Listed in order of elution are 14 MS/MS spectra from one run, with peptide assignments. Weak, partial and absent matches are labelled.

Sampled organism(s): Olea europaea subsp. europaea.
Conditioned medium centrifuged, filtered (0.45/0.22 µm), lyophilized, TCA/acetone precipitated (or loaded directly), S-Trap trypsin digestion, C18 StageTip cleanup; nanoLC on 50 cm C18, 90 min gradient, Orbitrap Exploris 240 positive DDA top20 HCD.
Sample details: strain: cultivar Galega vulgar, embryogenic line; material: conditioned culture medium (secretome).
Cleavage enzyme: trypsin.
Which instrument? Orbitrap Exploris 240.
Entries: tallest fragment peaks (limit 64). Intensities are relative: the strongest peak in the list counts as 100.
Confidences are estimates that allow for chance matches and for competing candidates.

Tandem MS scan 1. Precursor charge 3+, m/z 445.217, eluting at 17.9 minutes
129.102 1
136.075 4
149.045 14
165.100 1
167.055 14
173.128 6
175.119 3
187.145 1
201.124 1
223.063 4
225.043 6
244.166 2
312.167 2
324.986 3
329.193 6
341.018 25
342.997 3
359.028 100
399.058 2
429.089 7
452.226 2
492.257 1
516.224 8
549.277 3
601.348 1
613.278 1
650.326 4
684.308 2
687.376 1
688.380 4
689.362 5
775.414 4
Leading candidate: M[Oxidation]RPDPATGYPGR (good, 85%)
Share of listed intensity explained: 16%; Cleavages seen: 7 of 11; Stretches of unproven order: M1-D4, P10-G11
Matched peaks:
129.102 1 n/a
136.075 4 imm Y
149.045 14 n/a
165.100 1 y3^2+
167.055 14 n/a
173.128 6 n/a
175.119 3 y1
187.145 1 n/a
201.124 1 n/a
223.063 4 n/a
225.043 6 n/a
244.166 2 n/a
312.167 2 y3-17
324.986 3 n/a
329.193 6 y3
341.018 25 n/a
342.997 3 n/a
359.028 100 n/a
399.058 2 n/a
429.089 7 n/a
452.226 2 b4-64
492.257 1 y4
516.224 8 b4
549.277 3 y5
601.348 1 n/a
613.278 1 b5
650.326 4 y6
684.308 2 b6
687.376 1 n/a
688.380 4 n/a
689.362 5 n/a
775.414 4 n/a

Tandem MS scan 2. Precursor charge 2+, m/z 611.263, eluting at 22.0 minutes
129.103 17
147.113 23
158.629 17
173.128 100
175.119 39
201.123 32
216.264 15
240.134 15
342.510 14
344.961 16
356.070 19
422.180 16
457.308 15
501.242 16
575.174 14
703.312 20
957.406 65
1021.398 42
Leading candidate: SLGGGM[Oxidation]SDYYR (fair, 70%)
Matched peaks:
129.103 17 n/a
147.113 23 n/a
158.629 17 n/a
173.128 100 a2
175.119 39 y1
201.123 32 b2
216.264 15 n/a
240.134 15 b3-18
342.510 14 n/a
344.961 16 n/a
356.070 19 n/a
422.180 16 n/a
457.308 15 n/a
501.242 16 y3
575.174 14 n/a
703.312 20 y5
957.406 65 y9-64
1021.398 42 y9

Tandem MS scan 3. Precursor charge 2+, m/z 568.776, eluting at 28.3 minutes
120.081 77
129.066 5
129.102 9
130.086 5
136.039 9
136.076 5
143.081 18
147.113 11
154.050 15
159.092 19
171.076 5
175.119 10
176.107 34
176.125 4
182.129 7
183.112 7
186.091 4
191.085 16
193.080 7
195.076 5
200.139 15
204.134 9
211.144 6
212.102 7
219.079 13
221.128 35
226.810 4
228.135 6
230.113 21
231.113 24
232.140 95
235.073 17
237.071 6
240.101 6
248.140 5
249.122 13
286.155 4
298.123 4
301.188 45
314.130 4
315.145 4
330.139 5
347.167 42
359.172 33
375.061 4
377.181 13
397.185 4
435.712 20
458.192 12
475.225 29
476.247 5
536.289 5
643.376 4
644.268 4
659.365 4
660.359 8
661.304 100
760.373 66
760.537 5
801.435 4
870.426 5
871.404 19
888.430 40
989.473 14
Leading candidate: FTQVWQN[Deamidated]GR (firm, 99%)
Share of listed intensity explained: 66%; Cleavages seen: 8 of 8; Stretches of unproven order: none
Matched peaks:
120.081 77 imm F
129.066 5 n/a
129.102 9 n/a
130.086 5 n/a
136.039 9 n/a
136.076 5 n/a
143.081 18 n/a
147.113 11 n/a
154.050 15 n/a
159.092 19 imm W
171.076 5 n/a
175.119 10 y1
176.107 34 n/a
176.125 4 n/a
182.129 7 n/a
183.112 7 n/a
186.091 4 n/a
191.085 16 n/a
193.080 7 n/a
195.076 5 n/a
200.139 15 internal QV-28
204.134 9 n/a
211.144 6 n/a
212.102 7 internal TQ-18
219.079 13 n/a
221.128 35 a2
226.810 4 n/a
228.135 6 internal QV
230.113 21 internal TQ
231.113 24 b2-18
232.140 95 y2
235.073 17 n/a
237.071 6 n/a
240.101 6 n/a
248.140 5 n/a
249.122 13 b2
286.155 4 internal VW
298.123 4 n/a
301.188 45 n/a
314.130 4 n/a
315.145 4 internal WQ
330.139 5 y3-17
347.167 42 y3
359.172 33 b3-18
375.061 4 n/a
377.181 13 b3
397.185 4 n/a
435.712 20 n/a
458.192 12 n/a
475.225 29 y4
476.247 5 b4
536.289 5 n/a
643.376 4 n/a
644.268 4 n/a
659.365 4 n/a
660.359 8 n/a
661.304 100 y5
760.373 66 y6
760.537 5 n/a
801.435 4 n/a
870.426 5 n/a
871.404 19 y7-17
888.430 40 y7
989.473 14 y8

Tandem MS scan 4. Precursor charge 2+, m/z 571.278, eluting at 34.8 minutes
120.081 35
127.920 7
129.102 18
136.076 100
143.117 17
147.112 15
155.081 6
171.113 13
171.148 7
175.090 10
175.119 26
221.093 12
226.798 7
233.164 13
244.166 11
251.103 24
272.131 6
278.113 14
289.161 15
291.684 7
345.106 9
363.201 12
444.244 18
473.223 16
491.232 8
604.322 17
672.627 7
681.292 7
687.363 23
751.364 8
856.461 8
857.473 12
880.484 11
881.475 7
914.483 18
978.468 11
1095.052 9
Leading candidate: YGGIM[Oxidation]IW[Oxidation]NR (good, 90%)
Share of listed intensity explained: 45%; Cleavages seen: 8 of 8; Stretches of unproven order: none
Matched peaks:
120.081 35 n/a
127.920 7 n/a
129.102 18 n/a
136.076 100 imm Y
143.117 17 n/a
147.112 15 n/a
155.081 6 n/a
171.113 13 n/a
171.148 7 n/a
175.090 10 n/a
175.119 26 y1
221.093 12 b2
226.798 7 n/a
233.164 13 n/a
244.166 11 n/a
251.103 24 n/a
272.131 6 y2-17
278.113 14 b3
289.161 15 y2
291.684 7 n/a
345.106 9 n/a
363.201 12 n/a
444.244 18 n/a
473.223 16 y3-18
491.232 8 y3
604.322 17 y4
672.627 7 n/a
681.292 7 n/a
687.363 23 n/a
751.364 8 y5
856.461 8 n/a
857.473 12 n/a
880.484 11 n/a
881.475 7 n/a
914.483 18 y8-64
978.468 11 y8
1095.052 9 n/a

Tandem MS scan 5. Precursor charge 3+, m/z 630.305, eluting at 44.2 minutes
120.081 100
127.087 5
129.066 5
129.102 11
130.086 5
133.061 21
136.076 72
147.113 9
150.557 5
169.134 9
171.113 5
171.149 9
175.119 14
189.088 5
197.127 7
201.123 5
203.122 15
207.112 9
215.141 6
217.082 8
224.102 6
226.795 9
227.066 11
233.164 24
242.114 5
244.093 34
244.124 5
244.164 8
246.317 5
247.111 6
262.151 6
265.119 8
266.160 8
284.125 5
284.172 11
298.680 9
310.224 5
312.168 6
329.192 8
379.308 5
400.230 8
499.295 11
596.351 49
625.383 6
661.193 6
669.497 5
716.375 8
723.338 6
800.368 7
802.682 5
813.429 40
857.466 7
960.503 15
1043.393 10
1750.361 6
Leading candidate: DQIGSYTYFPSTLMHK picked at isotope +1 (good, 90%)
Share of listed intensity explained: 51%; Cleavages seen: 6 of 15; Stretches of unproven order: D1-Q2, I3-Y8, S11-M14
Matched peaks:
120.081 100 imm F
127.087 5 n/a
129.066 5 n/a
129.102 11 y1-18
130.086 5 y1-17
133.061 21 n/a
136.076 72 imm Y
147.113 9 y1
150.557 5 n/a
169.134 9 n/a
171.113 5 internal IG
171.149 9 n/a
175.119 14 n/a
189.088 5 internal ST
197.127 7 internal TL-18
201.123 5 n/a
203.122 15 n/a
207.112 9 n/a
215.141 6 internal TL
217.082 8 n/a
224.102 6 n/a
226.795 9 n/a
227.066 11 b2-17
233.164 24 n/a
242.114 5 n/a
244.093 34 b2
244.124 5 n/a
244.164 8 n/a
246.317 5 n/a
247.111 6 n/a
262.151 6 n/a
265.119 8 internal YT
266.160 8 y2-18
284.125 5 n/a
284.172 11 y2
298.680 9 n/a
310.224 5 n/a
312.168 6 n/a
329.192 8 n/a
379.308 5 n/a
400.230 8 n/a
499.295 11 n/a
596.351 49 n/a
625.383 6 n/a
661.193 6 n/a
669.497 5 n/a
716.375 8 y6
723.338 6 n/a
800.368 7 n/a
802.682 5 n/a
813.429 40 y7
857.466 7 n/a
960.503 15 y8
1043.393 10 n/a
1750.361 6 n/a

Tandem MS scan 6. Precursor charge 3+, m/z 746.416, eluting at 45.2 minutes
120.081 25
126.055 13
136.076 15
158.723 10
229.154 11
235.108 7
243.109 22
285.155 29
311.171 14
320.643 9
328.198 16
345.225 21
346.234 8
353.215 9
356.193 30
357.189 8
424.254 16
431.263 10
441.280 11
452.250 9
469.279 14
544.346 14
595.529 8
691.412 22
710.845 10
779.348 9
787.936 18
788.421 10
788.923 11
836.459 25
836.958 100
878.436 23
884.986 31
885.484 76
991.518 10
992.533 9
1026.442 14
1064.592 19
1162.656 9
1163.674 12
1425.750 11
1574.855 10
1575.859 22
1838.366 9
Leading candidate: LGNALPPPSEVVALYKQN[Deamidated]GIR (good, 90%)
Share of listed intensity explained: 33%; Cleavages seen: 7 of 20; Stretches of unproven order: L1-N3, P8-V11, V12-N18, G19-R21
Matched peaks:
120.081 25 n/a
126.055 13 n/a
136.076 15 imm Y
158.723 10 n/a
229.154 11 n/a
235.108 7 n/a
243.109 22 internal GNA
285.155 29 b3
311.171 14 n/a
320.643 9 n/a
328.198 16 y3-17
345.225 21 y3
346.234 8 n/a
353.215 9 n/a
356.193 30 b4
357.189 8 n/a
424.254 16 n/a
431.263 10 n/a
441.280 11 a5
452.250 9 b5-17
469.279 14 b5
544.346 14 n/a
595.529 8 n/a
691.412 22 n/a
710.845 10 n/a
779.348 9 n/a
787.936 18 y14^2+
788.421 10 n/a
788.923 11 n/a
836.459 25 y15^2+
836.958 100 n/a
878.436 23 n/a
884.986 31 y16^2+
885.484 76 n/a
991.518 10 n/a
992.533 9 n/a
1026.442 14 n/a
1064.592 19 n/a
1162.656 9 y10
1163.674 12 n/a
1425.750 11 n/a
1574.855 10 y14
1575.859 22 n/a
1838.366 9 n/a

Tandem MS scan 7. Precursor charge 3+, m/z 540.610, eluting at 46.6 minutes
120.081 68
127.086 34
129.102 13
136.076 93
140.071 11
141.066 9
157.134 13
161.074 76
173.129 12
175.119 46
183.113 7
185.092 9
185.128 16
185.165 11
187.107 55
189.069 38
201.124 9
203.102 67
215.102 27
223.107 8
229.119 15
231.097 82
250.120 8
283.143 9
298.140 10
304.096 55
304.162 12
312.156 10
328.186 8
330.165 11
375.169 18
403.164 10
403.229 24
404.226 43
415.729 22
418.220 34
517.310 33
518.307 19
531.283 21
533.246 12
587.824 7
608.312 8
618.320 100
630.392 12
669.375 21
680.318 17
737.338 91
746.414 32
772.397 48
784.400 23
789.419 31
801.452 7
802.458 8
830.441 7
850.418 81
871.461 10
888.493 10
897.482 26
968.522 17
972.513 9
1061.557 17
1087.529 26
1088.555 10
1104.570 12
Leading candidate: GMDVIDTVK[Carbamyl]SQVER (good, 90%)
Share of listed intensity explained: 34%; Cleavages seen: 11 of 13; Stretches of unproven order: G1-M2, D6-T7
Matched peaks:
120.081 68 n/a
127.086 34 n/a
129.102 13 n/a
136.076 93 n/a
140.071 11 n/a
141.066 9 n/a
157.134 13 n/a
161.074 76 a2
173.129 12 n/a
175.119 46 y1
183.113 7 n/a
185.092 9 n/a
185.128 16 n/a
185.165 11 n/a
187.107 55 n/a
189.069 38 b2
201.124 9 n/a
203.102 67 n/a
215.102 27 n/a
223.107 8 n/a
229.119 15 n/a
231.097 82 n/a
250.120 8 n/a
283.143 9 n/a
298.140 10 n/a
304.096 55 b3
304.162 12 y2
312.156 10 internal IDT-18
328.186 8 internal DVI
330.165 11 internal IDT
375.169 18 a4
403.164 10 b4
403.229 24 y3
404.226 43 n/a
415.729 22 n/a
418.220 34 n/a
517.310 33 n/a
518.307 19 n/a
531.283 21 y4
533.246 12 n/a
587.824 7 n/a
608.312 8 n/a
618.320 100 y5
630.392 12 n/a
669.375 21 n/a
680.318 17 n/a
737.338 91 n/a
746.414 32 n/a
772.397 48 y6-17
784.400 23 n/a
789.419 31 y6
801.452 7 n/a
802.458 8 n/a
830.441 7 n/a
850.418 81 n/a
871.461 10 y7-17
888.493 10 y7
897.482 26 n/a
968.522 17 n/a
972.513 9 y8-17
1061.557 17 n/a
1087.529 26 y9-17
1088.555 10 n/a
1104.570 12 y9

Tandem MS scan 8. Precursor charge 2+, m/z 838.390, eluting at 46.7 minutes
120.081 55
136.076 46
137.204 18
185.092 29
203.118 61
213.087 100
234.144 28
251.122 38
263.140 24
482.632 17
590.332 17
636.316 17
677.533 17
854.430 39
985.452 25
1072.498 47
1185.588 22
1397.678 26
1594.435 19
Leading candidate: FMPDLSMTYDAGLSK (good, 90%)
Share of listed intensity explained: 71%; Cleavages seen: 6 of 14; Stretches of unproven order: F1-M2, P3-D4, T8-L13, S14-K15
Matched peaks:
120.081 55 imm F
136.076 46 imm Y
137.204 18 n/a
185.092 29 internal PD-28
203.118 61 n/a
213.087 100 internal PD
234.144 28 y2
251.122 38 a2
263.140 24 n/a
482.632 17 n/a
590.332 17 n/a
636.316 17 n/a
677.533 17 n/a
854.430 39 y8
985.452 25 y9
1072.498 47 y10
1185.588 22 y11
1397.678 26 y13
1594.435 19 n/a

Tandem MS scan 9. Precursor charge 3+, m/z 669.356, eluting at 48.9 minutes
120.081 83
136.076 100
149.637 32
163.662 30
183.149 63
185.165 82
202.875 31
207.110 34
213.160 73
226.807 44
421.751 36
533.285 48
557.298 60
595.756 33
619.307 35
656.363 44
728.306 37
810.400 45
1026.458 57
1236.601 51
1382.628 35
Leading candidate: VIESQVLPLSENYMNLR picked at isotope +1 (good, 90%)
Share of listed intensity explained: 53%; Cleavages seen: 7 of 16; Stretches of unproven order: V1-I2, E3-Q5, P8-L9, S10-E11, N12-Y13, M14-R17
Matched peaks:
120.081 83 n/a
136.076 100 imm Y
149.637 32 n/a
163.662 30 n/a
183.149 63 n/a
185.165 82 a2
202.875 31 n/a
207.110 34 n/a
213.160 73 b2
226.807 44 n/a
421.751 36 n/a
533.285 48 y4
557.298 60 b5
595.756 33 n/a
619.307 35 n/a
656.363 44 b6
728.306 37 n/a
810.400 45 y6
1026.458 57 y8
1236.601 51 y10
1382.628 35 n/a

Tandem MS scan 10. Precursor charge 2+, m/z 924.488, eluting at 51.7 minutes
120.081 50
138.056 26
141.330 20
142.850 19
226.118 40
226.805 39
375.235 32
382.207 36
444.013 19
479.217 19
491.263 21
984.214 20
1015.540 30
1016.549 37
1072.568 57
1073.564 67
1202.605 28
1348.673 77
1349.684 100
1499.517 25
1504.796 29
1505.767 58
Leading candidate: GSVVGVFEGPSEVIDLSR picked at isotope +1 (tentative, 60%)
Matched peaks:
120.081 50 imm F
138.056 26 n/a
141.330 20 n/a
142.850 19 n/a
226.118 40 b3-18
226.805 39 n/a
375.235 32 y3
382.207 36 b5-18
444.013 19 n/a
479.217 19 n/a
491.263 21 n/a
984.214 20 n/a
1015.540 30 y9
1016.549 37 y9 iso1
1072.568 57 y10
1073.564 67 y10 iso1
1202.605 28 n/a
1348.673 77 y12
1349.684 100 y12 iso1
1499.517 25 n/a
1504.796 29 n/a
1505.767 58 n/a

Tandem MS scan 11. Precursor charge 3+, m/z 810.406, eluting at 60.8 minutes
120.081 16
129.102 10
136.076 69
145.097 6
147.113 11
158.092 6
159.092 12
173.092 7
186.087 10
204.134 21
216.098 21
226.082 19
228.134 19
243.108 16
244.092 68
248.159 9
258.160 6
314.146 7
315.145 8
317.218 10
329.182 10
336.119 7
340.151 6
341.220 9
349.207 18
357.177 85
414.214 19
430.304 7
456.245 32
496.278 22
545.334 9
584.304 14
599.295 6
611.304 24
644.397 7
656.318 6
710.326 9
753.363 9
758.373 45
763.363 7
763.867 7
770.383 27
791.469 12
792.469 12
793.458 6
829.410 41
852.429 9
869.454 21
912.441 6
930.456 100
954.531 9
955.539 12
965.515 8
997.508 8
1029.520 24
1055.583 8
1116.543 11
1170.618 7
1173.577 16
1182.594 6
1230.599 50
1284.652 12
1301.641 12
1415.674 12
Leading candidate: NELVQWIQNAGGSVTAFDFTTK picked at isotope +3 (fair, 65%); alternatively NELVQWIQ[Deamidated]NAGGSVTAFDFTTK picked at isotope +2 (speculative, 20%); alternatively NELVQWIQN[Deamidated]AGGSVTAFDFTTK picked at isotope +2 (speculative, 10%)
The 1 Da shift has two readings: isotope or deamidation.
Matched peaks (best match):
120.081 16 imm F
129.102 10 y1-18
136.076 69 n/a
145.097 6 internal TA-28
147.113 11 y1
158.092 6 internal NA-28
159.092 12 imm W
173.092 7 internal TA
186.087 10 internal NA
204.134 21 n/a
216.098 21 a2
226.082 19 b2-18
228.134 19 internal VQ
243.108 16 internal QN
244.092 68 b2
248.159 9 y2
258.160 6 n/a
314.146 7 internal QNA
315.145 8 internal QW
317.218 10 n/a
329.182 10 a3
336.119 7 n/a
340.151 6 b3-17
341.220 9 internal LVQ
349.207 18 y3
357.177 85 b3
414.214 19 internal VQW
430.304 7 n/a
456.245 32 b4
496.278 22 y4
545.334 9 n/a
584.304 14 b5
599.295 6 n/a
611.304 24 y5
644.397 7 n/a
656.318 6 n/a
710.326 9 n/a
753.363 9 b6-17
758.373 45 y6
763.363 7 y15-18^2+
763.867 7 y15-17^2+
770.383 27 b6
791.469 12 n/a
792.469 12 n/a
793.458 6 n/a
829.410 41 y7
852.429 9 n/a
869.454 21 n/a
912.441 6 y8-18
930.456 100 y8
954.531 9 n/a
955.539 12 n/a
965.515 8 n/a
997.508 8 n/a
1029.520 24 y9
1055.583 8 n/a
1116.543 11 n/a
1170.618 7 n/a
1173.577 16 y11
1182.594 6 n/a
1230.599 50 y12
1284.652 12 n/a
1301.641 12 y13
1415.674 12 y14

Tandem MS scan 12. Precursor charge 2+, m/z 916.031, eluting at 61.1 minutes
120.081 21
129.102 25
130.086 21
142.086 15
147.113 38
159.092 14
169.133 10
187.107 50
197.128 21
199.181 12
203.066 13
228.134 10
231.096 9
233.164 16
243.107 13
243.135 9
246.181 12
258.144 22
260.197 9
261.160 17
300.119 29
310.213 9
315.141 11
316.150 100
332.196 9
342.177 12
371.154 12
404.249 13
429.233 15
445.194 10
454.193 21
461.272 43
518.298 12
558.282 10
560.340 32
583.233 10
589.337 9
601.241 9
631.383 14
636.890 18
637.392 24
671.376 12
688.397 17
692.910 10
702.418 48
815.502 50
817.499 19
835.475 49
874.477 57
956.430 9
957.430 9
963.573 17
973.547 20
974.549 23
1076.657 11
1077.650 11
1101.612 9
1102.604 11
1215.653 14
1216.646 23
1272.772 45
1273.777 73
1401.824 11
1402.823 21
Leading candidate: SDLIEPVIKPMLSFLK picked at isotope +1 (firm, 99%)
Share of listed intensity explained: 42%; Cleavages seen: 9 of 15; Stretches of unproven order: S1-D2, P6-V7, P10-F14
Matched peaks:
120.081 21 imm F
129.102 25 y1-18
130.086 21 y1-17
142.086 15 n/a
147.113 38 y1
159.092 14 n/a
169.133 10 n/a
187.107 50 n/a
197.128 21 n/a
199.181 12 n/a
203.066 13 b2
228.134 10 n/a
231.096 9 n/a
233.164 16 n/a
243.107 13 n/a
243.135 9 n/a
246.181 12 n/a
258.144 22 n/a
260.197 9 y2
261.160 17 n/a
300.119 29 n/a
310.213 9 internal PVI
315.141 11 n/a
316.150 100 b3
332.196 9 n/a
342.177 12 n/a
371.154 12 n/a
404.249 13 n/a
429.233 15 b4
445.194 10 n/a
454.193 21 n/a
461.272 43 internal LSFL
518.298 12 n/a
558.282 10 b5
560.340 32 n/a
583.233 10 n/a
589.337 9 n/a
601.241 9 n/a
631.383 14 n/a
636.890 18 y11^2+
637.392 24 y11^2+ iso1
671.376 12 n/a
688.397 17 n/a
692.910 10 n/a
702.418 48 n/a
815.502 50 n/a
817.499 19 n/a
835.475 49 y7
874.477 57 n/a
956.430 9 n/a
957.430 9 n/a
963.573 17 y8
973.547 20 n/a
974.549 23 n/a
1076.657 11 y9
1077.650 11 n/a
1101.612 9 n/a
1102.604 11 n/a
1215.653 14 n/a
1216.646 23 n/a
1272.772 45 y11
1273.777 73 y11 iso1
1401.824 11 y12
1402.823 21 y12 iso1

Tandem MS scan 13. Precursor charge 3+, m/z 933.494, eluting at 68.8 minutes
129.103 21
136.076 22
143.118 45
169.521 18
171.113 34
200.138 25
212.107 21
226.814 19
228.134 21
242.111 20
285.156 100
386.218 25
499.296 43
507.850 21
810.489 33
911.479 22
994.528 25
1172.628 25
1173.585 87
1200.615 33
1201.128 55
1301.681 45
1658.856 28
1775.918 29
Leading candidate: AVNLGGWLVTEGWIKPSLFDDIPNR picked at isotope +1 (good, 90%)
Share of listed intensity explained: 59%; Cleavages seen: 7 of 24; Stretches of unproven order: A1-V2, G5-I14, P16-D21, P23-R25
Matched peaks:
129.103 21 n/a
136.076 22 n/a
143.118 45 a2
169.521 18 n/a
171.113 34 b2
200.138 25 internal NL-28
212.107 21 n/a
226.814 19 n/a
228.134 21 internal NL
242.111 20 n/a
285.156 100 b3
386.218 25 y3
499.296 43 y4
507.850 21 n/a
810.489 33 n/a
911.479 22 n/a
994.528 25 b10-17
1172.628 25 n/a
1173.585 87 y10
1200.615 33 y21^2+
1201.128 55 n/a
1301.681 45 y11
1658.856 28 n/a
1775.918 29 n/a

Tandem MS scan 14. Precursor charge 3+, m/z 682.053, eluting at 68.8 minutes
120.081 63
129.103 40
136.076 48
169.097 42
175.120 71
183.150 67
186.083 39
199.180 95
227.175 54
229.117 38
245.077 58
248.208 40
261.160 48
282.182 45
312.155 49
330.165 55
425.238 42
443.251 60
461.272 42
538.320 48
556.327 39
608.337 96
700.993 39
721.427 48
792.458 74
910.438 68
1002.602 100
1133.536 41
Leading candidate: IIDTIIDEQPLAIFSLNK picked at isotope +1 (firm, 99%)
Share of listed intensity explained: 71%; Cleavages seen: 9 of 17; Stretches of unproven order: D3-T4, I6-Q9, P10-L11, S15-L16, N17-K18
Matched peaks:
120.081 63 imm F
129.103 40 y1-18
136.076 48 n/a
169.097 42 n/a
175.120 71 n/a
183.150 67 n/a
186.083 39 n/a
199.180 95 a2
227.175 54 b2
229.117 38 internal ID
245.077 58 internal DE
248.208 40 n/a
261.160 48 y2
282.182 45 internal PLA
312.155 49 internal IDT-18
330.165 55 internal IDT
425.238 42 b4-18
443.251 60 b4
461.272 42 y4
538.320 48 b5-18
556.327 39 b5
608.337 96 y5
700.993 39 n/a
721.427 48 y6
792.458 74 y7
910.438 68 n/a
1002.602 100 y9
1133.536 41 n/a